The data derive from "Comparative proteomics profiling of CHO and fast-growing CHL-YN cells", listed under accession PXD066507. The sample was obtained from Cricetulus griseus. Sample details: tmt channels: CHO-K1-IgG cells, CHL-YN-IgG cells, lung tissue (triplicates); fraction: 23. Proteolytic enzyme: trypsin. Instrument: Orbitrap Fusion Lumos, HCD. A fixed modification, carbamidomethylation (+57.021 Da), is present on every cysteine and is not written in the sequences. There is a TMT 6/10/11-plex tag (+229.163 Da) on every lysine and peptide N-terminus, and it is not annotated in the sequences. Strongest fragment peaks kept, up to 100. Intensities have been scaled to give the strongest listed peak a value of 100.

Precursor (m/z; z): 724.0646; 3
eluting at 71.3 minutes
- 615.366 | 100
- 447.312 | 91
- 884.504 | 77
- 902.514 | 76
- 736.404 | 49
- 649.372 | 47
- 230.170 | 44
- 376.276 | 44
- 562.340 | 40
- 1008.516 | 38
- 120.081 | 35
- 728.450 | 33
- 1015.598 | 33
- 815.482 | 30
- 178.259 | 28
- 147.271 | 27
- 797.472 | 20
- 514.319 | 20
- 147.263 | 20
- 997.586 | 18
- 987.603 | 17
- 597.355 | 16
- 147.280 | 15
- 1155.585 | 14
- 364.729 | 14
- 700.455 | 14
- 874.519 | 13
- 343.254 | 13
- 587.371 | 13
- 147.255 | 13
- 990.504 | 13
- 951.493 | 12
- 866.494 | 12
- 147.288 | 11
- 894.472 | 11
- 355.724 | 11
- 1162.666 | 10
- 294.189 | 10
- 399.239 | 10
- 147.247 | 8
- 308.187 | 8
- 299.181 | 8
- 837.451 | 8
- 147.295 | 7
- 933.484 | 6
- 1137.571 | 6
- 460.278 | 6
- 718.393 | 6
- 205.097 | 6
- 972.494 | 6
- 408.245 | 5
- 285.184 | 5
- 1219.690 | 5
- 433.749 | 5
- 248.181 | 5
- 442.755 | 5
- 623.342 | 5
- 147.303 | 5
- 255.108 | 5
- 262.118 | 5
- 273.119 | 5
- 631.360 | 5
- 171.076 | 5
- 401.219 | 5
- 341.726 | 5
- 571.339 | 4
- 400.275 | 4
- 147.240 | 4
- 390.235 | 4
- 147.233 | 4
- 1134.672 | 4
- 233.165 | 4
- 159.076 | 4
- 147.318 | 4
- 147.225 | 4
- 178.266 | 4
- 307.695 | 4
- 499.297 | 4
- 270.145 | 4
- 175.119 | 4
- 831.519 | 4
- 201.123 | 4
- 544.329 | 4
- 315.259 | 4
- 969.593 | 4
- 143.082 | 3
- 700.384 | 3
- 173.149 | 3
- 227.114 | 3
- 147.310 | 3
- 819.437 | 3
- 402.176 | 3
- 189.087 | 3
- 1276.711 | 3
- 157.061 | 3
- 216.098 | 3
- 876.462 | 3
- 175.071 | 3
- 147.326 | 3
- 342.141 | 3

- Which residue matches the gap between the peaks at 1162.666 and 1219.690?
  The residue matching the gap of 57.024 is glycine (G), residue mass 57.021.

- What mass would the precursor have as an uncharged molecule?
  2169.172 Da, found by subtracting 1.00728 from the m/z and multiplying the difference by 3.

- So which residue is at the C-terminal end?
  Lysine, i.e. K.

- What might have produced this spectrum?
  LGNTISSLFGGGTSSDAK
How sure: confident
Could also be: n/a

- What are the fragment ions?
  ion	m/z
imm F	120.08
int SS-18	157.06
int GT	159.08
int TS-18	171.08
int SS	175.07
int TS	189.09
int IS	201.12
int FG	205.10
int NT	216.10
intact tag	230.17
int GNT-18	255.11
int FGG	262.12
int GNT	273.12
a1	315.26
b1	343.25
y1	376.28
b2	400.28
y2	447.31
b3	514.32
y3-18	544.33
y3	562.34
a4	587.37
b4-18	597.36
b4	615.37
y4-18	631.36
y4	649.37
a5	700.46
prec-17^3	718.39
b5	728.45
y5	736.40
b6-18	797.47
b6	815.48
y6-18	819.44
y6	837.45
a7	874.52
y7-18	876.46
b7-18	884.50
y7	894.47
b7	902.51
y8-18	933.48
y8	951.49
a8	987.60
y9-18	990.50
b8-18	997.59
y9	1008.52
b8	1015.60
a9	1134.67
y10-18	1137.57
y10	1155.59
b9	1162.67
b10	1219.69
b11	1276.71

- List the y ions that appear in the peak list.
  y1, y2, y3, y4, y5, y6, y7, y8, y9 and y10.

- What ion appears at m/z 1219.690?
  m/z 1219.690: b10, the first 10 residues (LGNTISSLFG), charge 1+.